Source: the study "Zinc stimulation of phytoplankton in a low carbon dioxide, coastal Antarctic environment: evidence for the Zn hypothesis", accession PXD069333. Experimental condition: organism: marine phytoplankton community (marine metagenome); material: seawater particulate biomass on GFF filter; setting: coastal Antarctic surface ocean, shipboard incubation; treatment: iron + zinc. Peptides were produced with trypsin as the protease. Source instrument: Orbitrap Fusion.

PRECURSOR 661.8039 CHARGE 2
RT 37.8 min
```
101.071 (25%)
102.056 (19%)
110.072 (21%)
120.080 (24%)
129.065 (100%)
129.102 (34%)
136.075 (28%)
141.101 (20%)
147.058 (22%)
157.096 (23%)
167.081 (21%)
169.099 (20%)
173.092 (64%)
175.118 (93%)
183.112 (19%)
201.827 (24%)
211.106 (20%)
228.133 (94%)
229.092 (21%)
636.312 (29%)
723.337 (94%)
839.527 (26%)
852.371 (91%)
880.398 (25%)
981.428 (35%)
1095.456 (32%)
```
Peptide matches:
#1 INNEESGQFER (0.99)
PTMs: none
Molecular formula: C54H83N17O22
Calculated mass: 1321.5899 Da
Intensity explained: 57%
Cleavages seen: 6 of 10
Measured neutral mass: 1321.593 Da
Order not fixed by the main ion series: I1-N2, G7-E10
Peaks accounted for: imm(Q) at 101.071; imm(E) at 102.056; imm(F) at 120.080; y1 at 175.118; b2-NH3 at 211.106; b2 at 228.133; internal NN at 229.092; y5 at 636.312; y6 at 723.337; y7 at 852.371; y8 at 981.428; y9 at 1095.456